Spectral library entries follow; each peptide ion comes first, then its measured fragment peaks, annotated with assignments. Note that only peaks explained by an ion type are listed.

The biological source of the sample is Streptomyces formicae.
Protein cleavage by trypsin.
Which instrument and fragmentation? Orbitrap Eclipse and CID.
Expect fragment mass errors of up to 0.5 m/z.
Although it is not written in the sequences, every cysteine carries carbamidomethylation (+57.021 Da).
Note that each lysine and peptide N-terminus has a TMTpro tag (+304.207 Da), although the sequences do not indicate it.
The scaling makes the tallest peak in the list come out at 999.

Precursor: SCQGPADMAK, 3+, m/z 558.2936
451.4 [698] [y1]
452.4 [65] [y1 iso1]
453.2 [171] [b6++]
468.8 [72] [y6++]
501.7 [120] [b7-H2O++]
510.7 [666] [b7++]
522.4 [749] [y2]
523.3 [80] [y2 iso1]
567.3 [53] [b8-H2O++]
576.3 [560] [b8++]
602.9 [109] [b9-H2O++]
612.0 [999] [b9++]
653.5 [139] [y3]
680.4 [93] [b3]
737.4 [98] [b4]
768.5 [78] [y4]
1020.5 [94] [b7]
ID confidence: 0.99

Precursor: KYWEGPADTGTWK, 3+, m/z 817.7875
451.3 [464] [y1]
543.8 [341] [b3++]
608.3 [999] [b4++]
636.8 [252] [b5++]
637.4 [776] [y2]
720.8 [234] [b7++]
778.3 [962] [b8++]
795.5 [343] [y4]
796.5 [222] [y4 iso1]
857.8 [238] [b10++ or y12++]
896.6 [992] [y5]
897.6 [498] [y5 iso1]
908.4 [274] [b11++]
1011.6 [256] [y6]
1179.6 [240] [y8]
1236.7 [587] [y9]
1237.7 [512] [y9 iso1]
ID confidence: 0.99